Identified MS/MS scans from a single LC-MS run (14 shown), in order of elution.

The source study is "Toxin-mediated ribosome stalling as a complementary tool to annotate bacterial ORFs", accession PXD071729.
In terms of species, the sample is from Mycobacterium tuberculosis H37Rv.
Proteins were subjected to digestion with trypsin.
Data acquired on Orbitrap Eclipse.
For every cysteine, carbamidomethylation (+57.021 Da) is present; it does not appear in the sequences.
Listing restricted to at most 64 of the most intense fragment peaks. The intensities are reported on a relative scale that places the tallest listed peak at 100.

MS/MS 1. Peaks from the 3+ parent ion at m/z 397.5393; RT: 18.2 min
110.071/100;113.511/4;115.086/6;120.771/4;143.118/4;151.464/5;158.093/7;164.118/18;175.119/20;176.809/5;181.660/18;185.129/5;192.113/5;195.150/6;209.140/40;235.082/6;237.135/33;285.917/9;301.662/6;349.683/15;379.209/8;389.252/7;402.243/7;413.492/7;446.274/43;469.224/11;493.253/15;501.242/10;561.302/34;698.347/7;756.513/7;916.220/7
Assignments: 175.119 y1; 389.252 y3; 446.274 y4; 561.302 y5; 349.683 y6(2+); 237.135 b2; 379.209 b4; 493.253 b5; 158.093 y1-17; 469.224 y9-17(2+); 209.140 a2; 110.071 immonium H
Match: HVAANHDGTIR (99%)
Chemical formula: C49H79N19O16
Precursor error: +0.7 ppm
From protein: Sensor-like histidine kinase SenX3 (senX3, P9WGK5)
Position in protein: 351-361
Measured neutral mass: 1189.596 Da

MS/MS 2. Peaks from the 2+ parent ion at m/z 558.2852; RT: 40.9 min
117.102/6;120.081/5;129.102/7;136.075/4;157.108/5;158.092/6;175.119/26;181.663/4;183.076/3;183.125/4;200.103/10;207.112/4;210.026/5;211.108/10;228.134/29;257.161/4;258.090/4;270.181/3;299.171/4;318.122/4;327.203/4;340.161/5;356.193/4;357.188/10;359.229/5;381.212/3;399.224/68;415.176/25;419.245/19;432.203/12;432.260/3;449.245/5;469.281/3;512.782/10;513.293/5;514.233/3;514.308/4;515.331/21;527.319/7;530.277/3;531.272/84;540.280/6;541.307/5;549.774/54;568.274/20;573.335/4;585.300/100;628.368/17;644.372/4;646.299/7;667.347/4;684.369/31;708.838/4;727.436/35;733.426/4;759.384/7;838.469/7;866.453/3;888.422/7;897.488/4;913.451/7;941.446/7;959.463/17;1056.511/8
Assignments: 175.119 y1; 432.203 y3; 531.272 y4; 646.299 y5; 759.384 y6; 888.422 y7; 959.463 y8; 357.188 b3; 585.300 b5; 684.369 b6; 941.446 b8; 157.108 y1-18; 158.092 y1-17; 318.122 y2-17; 415.176 y3-17; 340.161 b3-17; 568.274 b5-17; 667.347 b6-17; 549.774 p-17(2+); 258.090 int. PC
Match: RAEIDVPCR (99%)
Chemical formula: C45H78N16O15S
Precursor error: +0.5 ppm
From protein: 1-deoxy-D-xylulose-5-phosphate synthase (dxs, P9WNS3)
Position in protein: 576-584
Measured neutral mass: 1114.556 Da

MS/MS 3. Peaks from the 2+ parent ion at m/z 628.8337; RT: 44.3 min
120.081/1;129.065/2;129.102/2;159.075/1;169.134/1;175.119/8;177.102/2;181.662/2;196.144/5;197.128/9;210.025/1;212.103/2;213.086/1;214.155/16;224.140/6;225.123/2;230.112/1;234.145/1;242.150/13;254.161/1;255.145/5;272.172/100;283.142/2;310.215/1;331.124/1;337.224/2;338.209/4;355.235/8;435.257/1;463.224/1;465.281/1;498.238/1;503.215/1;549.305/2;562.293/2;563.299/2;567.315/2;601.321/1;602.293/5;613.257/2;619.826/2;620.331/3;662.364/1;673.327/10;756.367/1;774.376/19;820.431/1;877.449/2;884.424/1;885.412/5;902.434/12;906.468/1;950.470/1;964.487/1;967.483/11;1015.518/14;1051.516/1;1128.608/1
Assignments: 175.119 y1; 272.172 y2; 602.293 y5; 673.327 y6; 774.376 y7; 902.434 y8; 1015.518 y9; 1128.608 y10; 242.150 b2; 355.235 b3; 254.161 y2-18; 255.145 y2-17; 756.367 y7-18; 884.424 y8-18; 885.412 y8-17; 224.140 b2-18; 225.123 b2-17; 337.224 b3-18; 338.209 b3-17; 465.281 b4-18; 567.315 b5-17; 967.483 b9-18; 214.155 a2; 619.826 p-18(2+); 159.075 int. AS; 212.103 int. QT-18; 213.086 int. DP; 230.112 int. QT; 331.124 int. SQD; 620.331 p-18(2+) iso1
Match: QLLQTASQDPR (99%)
Chemical formula: C52H89N17O19
Precursor error: +0.6 ppm
From protein: Cholesterol oxidase (choD, P9WMV9)
Position in protein: 371-381
Measured neutral mass: 1255.653 Da

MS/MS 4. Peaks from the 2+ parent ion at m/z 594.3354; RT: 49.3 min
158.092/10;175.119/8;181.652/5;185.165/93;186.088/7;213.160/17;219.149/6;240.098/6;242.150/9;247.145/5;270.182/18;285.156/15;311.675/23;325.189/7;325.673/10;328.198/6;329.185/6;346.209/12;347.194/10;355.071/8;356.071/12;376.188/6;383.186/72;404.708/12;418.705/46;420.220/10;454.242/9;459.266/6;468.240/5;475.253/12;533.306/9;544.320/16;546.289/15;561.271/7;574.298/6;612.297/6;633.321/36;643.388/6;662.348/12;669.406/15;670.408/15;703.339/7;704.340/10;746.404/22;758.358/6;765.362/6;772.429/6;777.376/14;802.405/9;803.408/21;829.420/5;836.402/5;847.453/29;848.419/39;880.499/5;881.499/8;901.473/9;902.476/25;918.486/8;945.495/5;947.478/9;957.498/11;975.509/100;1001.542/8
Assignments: 346.209 y3; 475.253 y4; 546.289 y5; 633.321 y6; 746.404 y7; 847.453 y8; 918.486 y9; 975.509 y10; 213.160 b2; 270.182 b3; 328.198 y3-18; 329.185 y3-17; 957.498 y10-18; 185.165 a2; 242.150 int. IGA
Match: VIGATLSAEQAK (99%)
Chemical formula: C51H90N14O18
Precursor error: +0.4 ppm
From protein: Probable fatty acid methyltransferase Rv3720 (Rv3720, O69687)
Position in protein: 223-234
Measured neutral mass: 1186.656 Da
Likely interfering peptide: ALRDGHDAVADEIASSR (3+), giving 175.119 y1; 420.220 y4; 533.306 y5; 662.348 y6; 765.362 b7; 777.376 y7; 836.402 b8; 947.478 y9

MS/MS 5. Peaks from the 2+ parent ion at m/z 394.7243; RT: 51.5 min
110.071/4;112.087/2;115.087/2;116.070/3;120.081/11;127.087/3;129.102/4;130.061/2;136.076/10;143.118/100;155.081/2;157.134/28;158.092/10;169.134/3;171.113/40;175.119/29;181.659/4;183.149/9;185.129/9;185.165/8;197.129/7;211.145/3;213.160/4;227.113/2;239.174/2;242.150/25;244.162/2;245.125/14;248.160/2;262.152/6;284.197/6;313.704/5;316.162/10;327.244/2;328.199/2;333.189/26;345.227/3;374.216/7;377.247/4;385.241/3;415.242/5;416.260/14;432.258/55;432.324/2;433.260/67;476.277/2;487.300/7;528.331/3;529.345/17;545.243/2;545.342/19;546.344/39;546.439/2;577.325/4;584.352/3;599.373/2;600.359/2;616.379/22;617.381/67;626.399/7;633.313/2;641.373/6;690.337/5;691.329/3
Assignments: 175.119 y1; 374.216 y3; 487.300 y4; 584.352 y5; 641.373 y6; 158.092 y1-17; 112.087 immonium R-17; 120.081 immonium F
Match: FGPLQAR (90%)
Chemical formula: C36H57N11O9
Precursor error: -0.0 ppm
From protein: Thiamine-phosphate synthase (thiE, P9WG75)
Position in protein: 52-58
Measured neutral mass: 787.434 Da
Likely interfering peptide: GLAIVASR (2+), giving 171.113 b2; 242.150 b3; 262.152 y2; 333.189 y3; 432.258 y4; 545.342 y5; 616.379 y6

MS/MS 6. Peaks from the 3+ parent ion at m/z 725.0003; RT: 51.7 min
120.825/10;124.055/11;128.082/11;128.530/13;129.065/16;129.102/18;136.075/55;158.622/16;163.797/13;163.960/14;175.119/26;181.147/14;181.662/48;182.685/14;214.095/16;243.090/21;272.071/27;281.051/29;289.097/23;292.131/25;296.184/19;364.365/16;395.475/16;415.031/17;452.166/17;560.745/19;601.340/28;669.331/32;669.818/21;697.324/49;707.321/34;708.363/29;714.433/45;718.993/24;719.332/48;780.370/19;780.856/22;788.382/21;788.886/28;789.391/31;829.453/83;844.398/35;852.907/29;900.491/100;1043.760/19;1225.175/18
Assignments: 175.119 y1; 601.340 y5; 714.433 y6; 829.453 y7; 900.491 y8; 669.331 y12(2+); 289.097 b2; 452.166 b3; 788.382 y14-18(2+); 788.886 y14-17(2+); 852.907 y15-17(2+); 272.071 b2-17; 718.993 p-18(3+); 719.332 p-17(3+); 292.131 int. YQ; 136.075 immonium Y; 789.391 y14-17(2+) iso1
Match: QCYQQQADNHADIAQNLR (90%)
Chemical formula: C88H137N31O32S
Precursor error: +1.1 ppm
From protein: Uncharacterized protein Rv0027 (Rv0027, P9WM99)
Position in protein: 63-80
Measured neutral mass: 2171.979 Da

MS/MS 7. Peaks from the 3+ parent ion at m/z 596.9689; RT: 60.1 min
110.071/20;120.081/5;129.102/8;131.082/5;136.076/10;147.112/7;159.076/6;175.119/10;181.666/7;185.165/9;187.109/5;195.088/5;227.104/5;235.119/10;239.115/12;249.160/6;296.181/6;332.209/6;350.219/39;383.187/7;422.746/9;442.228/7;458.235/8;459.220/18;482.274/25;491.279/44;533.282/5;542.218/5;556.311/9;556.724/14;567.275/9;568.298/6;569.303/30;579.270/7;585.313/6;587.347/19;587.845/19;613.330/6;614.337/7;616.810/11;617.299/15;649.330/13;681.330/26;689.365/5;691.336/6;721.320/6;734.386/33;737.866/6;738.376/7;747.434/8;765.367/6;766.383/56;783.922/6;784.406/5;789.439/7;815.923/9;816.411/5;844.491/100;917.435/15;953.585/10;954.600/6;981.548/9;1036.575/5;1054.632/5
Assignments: 175.119 y1; 567.275 y9(2+); 616.810 y10(2+); 681.330 y11(2+); 737.866 y12(2+); 766.383 y13(2+); 815.923 y14(2+); 159.076 b2; 649.330 y11-64(2+); 734.386 y13-64(2+); 783.922 y14-64(2+); 131.082 a2
Match: SAVGIEVPNTDREM[Oxidation]VR (90%)
Chemical formula: C73H125N23O27S
Precursor error: +0.7 ppm
From protein: DNA translocase FtsK (ftsK, P9WNA3)
Position in protein: 434-449
Measured neutral mass: 1787.885 Da
Likely interfering peptide: IVHPTLGISTR (2+), giving 350.219 b3; 747.434 y7; 844.491 y8; 981.548 y9

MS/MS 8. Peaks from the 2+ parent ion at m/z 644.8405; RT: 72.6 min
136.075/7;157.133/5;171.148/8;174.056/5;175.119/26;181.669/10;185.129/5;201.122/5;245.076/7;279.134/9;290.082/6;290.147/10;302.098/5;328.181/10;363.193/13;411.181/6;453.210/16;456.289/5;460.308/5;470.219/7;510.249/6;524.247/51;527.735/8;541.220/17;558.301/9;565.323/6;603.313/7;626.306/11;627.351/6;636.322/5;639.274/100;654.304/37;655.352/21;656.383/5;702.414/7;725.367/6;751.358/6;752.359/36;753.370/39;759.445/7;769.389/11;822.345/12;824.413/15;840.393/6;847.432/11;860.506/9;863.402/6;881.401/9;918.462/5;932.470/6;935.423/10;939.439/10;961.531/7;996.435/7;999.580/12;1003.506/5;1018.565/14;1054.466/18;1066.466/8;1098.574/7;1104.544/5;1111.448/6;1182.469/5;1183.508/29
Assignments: 175.119 y1; 290.147 y2; 603.313 y5; 932.470 y8; 1003.506 y9; 1104.544 y10; 185.129 b2; 157.133 a2; 636.322 p-17(2+)
Match: LATATDLAELDR (90%)
Chemical formula: C54H93N15O21
Precursor error: -0.5 ppm
From protein: ESX-2 secretion system protein EccE2 (eccE2, P9WJE7)
Position in protein: 223-234
Measured neutral mass: 1287.666 Da
Likely interfering peptide: SGVCHIVADDELDAYDR (3+), giving 453.210 y3; 524.247 y4; 541.220 b5; 639.274 y5; 654.304 b6; 752.359 y6; 753.370 b7; 824.413 b8; 881.401 y7; 939.439 b9; 996.435 y8; 1054.466 b10; 1111.448 y9; 1183.508 b11

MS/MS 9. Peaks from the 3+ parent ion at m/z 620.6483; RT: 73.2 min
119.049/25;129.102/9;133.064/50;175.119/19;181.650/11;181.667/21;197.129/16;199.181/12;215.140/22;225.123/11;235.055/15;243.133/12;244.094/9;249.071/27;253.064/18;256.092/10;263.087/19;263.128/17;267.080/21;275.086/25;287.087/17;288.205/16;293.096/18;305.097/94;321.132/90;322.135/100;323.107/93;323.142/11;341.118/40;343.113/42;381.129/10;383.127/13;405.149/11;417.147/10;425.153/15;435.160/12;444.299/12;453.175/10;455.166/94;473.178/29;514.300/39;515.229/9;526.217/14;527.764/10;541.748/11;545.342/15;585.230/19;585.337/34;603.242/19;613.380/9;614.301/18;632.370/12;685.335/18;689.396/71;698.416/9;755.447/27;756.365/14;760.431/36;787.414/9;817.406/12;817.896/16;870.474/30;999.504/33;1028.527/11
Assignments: 175.119 y1; 288.205 y2; 444.299 y4; 545.342 y5; 632.370 y6; 689.396 y7; 760.431 y8; 515.229 b5; 614.301 b6; 685.335 b7; 756.365 b8
Match: TPNMAVAAADGTAGSTGVLR (90%)
Chemical formula: C76H130N24O28S
Precursor error: +1.3 ppm
From protein: Sulfate/thiosulfate import ATP-binding protein CysA (cysA, P9WQM1)
Position in protein: 256-275
Measured neutral mass: 1858.923 Da
Likely interfering peptide: ELEDGLAPELR (2+), giving 243.133 b2; 514.300 y4; 585.337 y5; 698.416 y6; 755.447 y7; 870.474 y8

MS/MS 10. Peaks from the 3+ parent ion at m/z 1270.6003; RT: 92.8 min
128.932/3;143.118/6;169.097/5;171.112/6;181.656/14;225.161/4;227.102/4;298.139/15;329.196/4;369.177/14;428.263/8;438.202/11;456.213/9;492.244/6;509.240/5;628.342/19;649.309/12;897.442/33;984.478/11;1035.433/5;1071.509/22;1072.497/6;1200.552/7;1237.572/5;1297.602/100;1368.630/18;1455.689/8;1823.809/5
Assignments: 329.196 y3; 428.263 y4; 628.342 y6; 897.442 y9; 984.478 y10; 1071.509 y11; 1200.552 y12; 1297.602 y13; 649.309 y13(2+); 1368.630 y14; 1455.689 y15; 1823.809 y19; 171.112 b2; 1237.572 b13; 143.118 a2; 169.097 int. AP; 227.102 int. PE; 298.139 int. EAP; 369.177 int. EAPA; 456.213 int. PAEAS
Match: VAVSSFGMSGTNVHAIVEEAPAEASAPESSPGDAEVGPR (90%)
Chemical formula: C161H253N45O60S
Precursor error: -1.6 ppm
From protein: Probable multifunctional mycocerosic acid synthase membrane-associated Mas (mas, I6Y231)
Position in protein: 410-448
Measured neutral mass: 3808.779 Da

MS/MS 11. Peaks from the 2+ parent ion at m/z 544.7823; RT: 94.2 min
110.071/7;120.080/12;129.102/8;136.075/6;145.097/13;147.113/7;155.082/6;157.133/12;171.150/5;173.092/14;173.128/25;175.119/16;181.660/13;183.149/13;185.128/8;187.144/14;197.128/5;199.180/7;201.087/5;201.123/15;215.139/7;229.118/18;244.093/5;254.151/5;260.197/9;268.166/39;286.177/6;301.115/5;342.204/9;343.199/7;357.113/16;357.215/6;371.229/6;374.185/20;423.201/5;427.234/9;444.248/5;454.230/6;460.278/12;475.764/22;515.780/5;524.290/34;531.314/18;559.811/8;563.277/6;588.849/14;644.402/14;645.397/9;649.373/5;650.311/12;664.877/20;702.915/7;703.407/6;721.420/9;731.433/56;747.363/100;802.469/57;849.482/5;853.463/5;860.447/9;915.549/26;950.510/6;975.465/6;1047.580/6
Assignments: 175.119 y1; 563.277 y4; 650.311 y5; 747.363 y6; 374.185 y6(2+); 860.447 y7; 229.118 b2; 342.204 b3; 201.123 a2
Match: LDIPSWMAR (99%)
Chemical formula: C49H77N13O13S
Precursor error: +1.5 ppm
From protein: Possible bifunctional enzyme long-chain acyl-CoA synthase and lipase (Rv1683, O33185)
Position in protein: 208-216
Measured neutral mass: 1087.550 Da
Likely interfering peptide: ATLASLAAELK (2+), giving 147.113 y1; 173.092 b2; 260.197 y2; 286.177 b3; 357.215 b4; 444.248 b5; 460.278 y4; 531.314 y5; 644.402 y6; 731.433 y7; 802.469 y8; 915.549 y9

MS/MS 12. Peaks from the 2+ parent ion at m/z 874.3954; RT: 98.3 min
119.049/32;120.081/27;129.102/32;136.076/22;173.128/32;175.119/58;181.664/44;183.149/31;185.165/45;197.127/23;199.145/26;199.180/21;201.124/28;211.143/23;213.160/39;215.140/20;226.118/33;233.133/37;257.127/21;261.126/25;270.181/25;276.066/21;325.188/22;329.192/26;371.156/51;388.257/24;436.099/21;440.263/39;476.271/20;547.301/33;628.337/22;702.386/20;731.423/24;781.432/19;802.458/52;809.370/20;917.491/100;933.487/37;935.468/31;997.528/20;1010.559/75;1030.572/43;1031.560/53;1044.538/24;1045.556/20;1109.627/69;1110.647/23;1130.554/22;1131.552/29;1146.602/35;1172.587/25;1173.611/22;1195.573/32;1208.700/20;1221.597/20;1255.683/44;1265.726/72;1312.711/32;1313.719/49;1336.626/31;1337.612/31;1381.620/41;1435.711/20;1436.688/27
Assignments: 175.119 y1; 476.271 y4; 547.301 y5; 731.423 y7; 802.458 y8; 917.491 y9; 1030.572 y10; 1255.683 y12; 628.337 y12(2+); 1312.711 y13; 276.066 b2; 436.099 b3; 1313.719 y13 iso1
Match: CDCGPQLDAALAMVAR (90%)
Chemical formula: C70H118N22O24S3
Precursor error: -5.1 ppm
From protein: Riboflavin biosynthesis protein RibBA (ribBA, P9WHF1)
Position in protein: 275-290
Measured neutral mass: 1746.776 Da

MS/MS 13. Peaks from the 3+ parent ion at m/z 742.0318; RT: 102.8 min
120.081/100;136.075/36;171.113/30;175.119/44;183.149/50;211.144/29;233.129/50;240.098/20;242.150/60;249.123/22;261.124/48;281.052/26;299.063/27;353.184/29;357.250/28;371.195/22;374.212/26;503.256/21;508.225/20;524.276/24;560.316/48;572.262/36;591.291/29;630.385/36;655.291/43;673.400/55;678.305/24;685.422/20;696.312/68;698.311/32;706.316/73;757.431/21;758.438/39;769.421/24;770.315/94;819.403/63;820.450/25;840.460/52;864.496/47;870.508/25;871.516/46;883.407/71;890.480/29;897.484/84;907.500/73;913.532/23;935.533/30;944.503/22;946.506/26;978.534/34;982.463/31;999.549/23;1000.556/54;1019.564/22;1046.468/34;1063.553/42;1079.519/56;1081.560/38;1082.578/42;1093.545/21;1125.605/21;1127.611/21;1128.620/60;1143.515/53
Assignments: 175.119 y1; 508.225 y4; 655.291 y5; 770.315 y6; 883.407 y7; 1046.468 y8; 1143.515 y9; 572.262 y9(2+); 211.144 b2; 769.421 b7; 840.460 b8; 897.484 b9; 1081.560 b11; 591.291 y5-64; 706.316 y6-64; 819.403 y7-64; 982.463 y8-64; 1079.519 y9-64; 1063.553 b11-18; 183.149 a2; 120.081 immonium F; 136.075 immonium Y
Match: LPPSINFAGPSPYIDFDAM[Oxidation]R (99%)
Chemical formula: C102H150N24O30S
Precursor error: +2.9 ppm
From protein: Polyketide synthase Pks13 (pks13, I6X8D2)
Position in protein: 485-504
Measured neutral mass: 2223.074 Da

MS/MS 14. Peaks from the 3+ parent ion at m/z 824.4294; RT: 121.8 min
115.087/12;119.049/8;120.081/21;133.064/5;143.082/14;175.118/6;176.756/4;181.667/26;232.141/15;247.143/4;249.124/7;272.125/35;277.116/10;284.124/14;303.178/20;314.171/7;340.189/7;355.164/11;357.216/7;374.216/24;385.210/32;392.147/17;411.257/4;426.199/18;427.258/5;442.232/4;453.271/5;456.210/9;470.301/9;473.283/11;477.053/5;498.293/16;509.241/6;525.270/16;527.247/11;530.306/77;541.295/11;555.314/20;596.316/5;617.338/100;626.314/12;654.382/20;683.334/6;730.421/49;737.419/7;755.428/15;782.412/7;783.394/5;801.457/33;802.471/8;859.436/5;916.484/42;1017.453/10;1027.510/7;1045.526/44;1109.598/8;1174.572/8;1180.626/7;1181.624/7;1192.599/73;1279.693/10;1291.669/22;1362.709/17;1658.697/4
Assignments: 175.118 y1; 232.141 y2; 303.178 y3; 374.216 y4; 473.283 y5; 530.306 y6; 617.338 y7; 730.421 y8; 801.457 y9; 916.484 y10; 1045.526 y11; 1192.599 y12; 1291.669 y13; 1362.709 y14; 143.082 b2; 272.125 b3; 385.210 b4; 498.293 b5; 555.314 b6; 654.382 b7; 755.428 b8; 1109.598 b12; 1180.626 b13; 1279.693 b14; 1027.510 y11-18; 1174.572 y12-18; 737.419 b8-18; 115.087 a2; 357.216 a4; 470.301 a5; 247.143 int. VF; 284.124 int. PDA; 314.171 int. AEL; 355.164 int. PDAA; 392.147 int. FED; 426.199 int. PDAAA; 427.258 int. AELL; 525.270 int. PDAAAV; 120.081 immonium F; 1181.624 b13 iso1
Match: AAELLGVTPDAAAVFEDALSGVAAGR (99%)
Chemical formula: C108H175N29O37
Precursor error: -1.6 ppm
From protein: Beta-phosphoglucomutase (Rv3400, P9WKZ7)
Position in protein: 199-224
Measured neutral mass: 2470.266 Da